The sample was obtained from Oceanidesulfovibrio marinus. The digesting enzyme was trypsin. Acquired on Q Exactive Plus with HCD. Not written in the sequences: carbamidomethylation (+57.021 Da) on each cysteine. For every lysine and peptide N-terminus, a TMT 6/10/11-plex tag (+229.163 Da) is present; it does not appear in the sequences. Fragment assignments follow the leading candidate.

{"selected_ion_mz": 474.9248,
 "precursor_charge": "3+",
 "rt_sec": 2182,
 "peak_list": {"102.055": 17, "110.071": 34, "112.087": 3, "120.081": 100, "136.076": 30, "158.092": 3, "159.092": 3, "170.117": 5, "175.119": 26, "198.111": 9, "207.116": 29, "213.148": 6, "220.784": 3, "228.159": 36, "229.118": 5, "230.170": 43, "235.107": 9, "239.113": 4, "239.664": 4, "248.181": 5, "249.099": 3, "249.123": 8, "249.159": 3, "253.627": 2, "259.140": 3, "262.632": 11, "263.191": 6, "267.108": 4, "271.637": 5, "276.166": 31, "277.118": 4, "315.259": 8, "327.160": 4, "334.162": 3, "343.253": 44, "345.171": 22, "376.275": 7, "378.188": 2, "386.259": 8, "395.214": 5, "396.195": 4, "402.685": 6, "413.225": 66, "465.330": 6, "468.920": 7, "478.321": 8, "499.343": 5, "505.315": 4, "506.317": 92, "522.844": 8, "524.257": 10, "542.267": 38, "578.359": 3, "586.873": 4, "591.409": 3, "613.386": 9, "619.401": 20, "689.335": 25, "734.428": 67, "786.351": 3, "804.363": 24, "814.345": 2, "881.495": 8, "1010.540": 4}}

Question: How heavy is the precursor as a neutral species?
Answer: First m/z − 1.00728, then × 3: 1421.753 Da.

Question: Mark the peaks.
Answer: {"y1": 175.119, "y2": 276.166, "y3": 413.225, "y3++": 207.116, "y4": 542.267, "y4++": 271.637, "y5": 689.335, "y5++": 345.171, "y6": 804.363, "y6++": 402.685, "b1": 343.253, "b2": 506.317, "b3": 619.401, "b4": 734.428, "b5": 881.495, "b6": 1010.540, "y1-NH3": 158.092, "y2-NH3": 259.140, "y3-H2O": 395.214, "y3-NH3": 396.195, "y3-H2O++": 198.111, "y4-H2O": 524.257, "y4-H2O++": 262.632, "y6-H2O": 786.351, "a1": 315.259, "a2": 478.321, "a3": 591.409, "precursor-H2O+++": 468.920, "internal-ID": 229.118, "internal-HT": 239.113, "internal-EH-H2O": 249.099, "internal-FE-CO": 249.123, "internal-EH": 267.108, "internal-FE": 277.118, "Imm-E": 102.055, "Imm-H": 110.071, "Imm-R-NH3": 112.087, "Imm-F": 120.081, "Imm-Y": 136.076, "intact tag": 230.170}

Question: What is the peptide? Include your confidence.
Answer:
1) LYIDFEHTR 0.99

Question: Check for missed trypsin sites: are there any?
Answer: None were missed.

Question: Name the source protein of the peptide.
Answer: N-acetylmuramoyl-L-alanine amidase (DQK91_03325, A0A6P1ZKT7), residues 262 to 270.

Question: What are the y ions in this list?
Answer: y1, y2, y3, y4, y5 and y6.

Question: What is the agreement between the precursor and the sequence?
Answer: With a calculated m/z of 474.9241, the error comes to +1.4 ppm.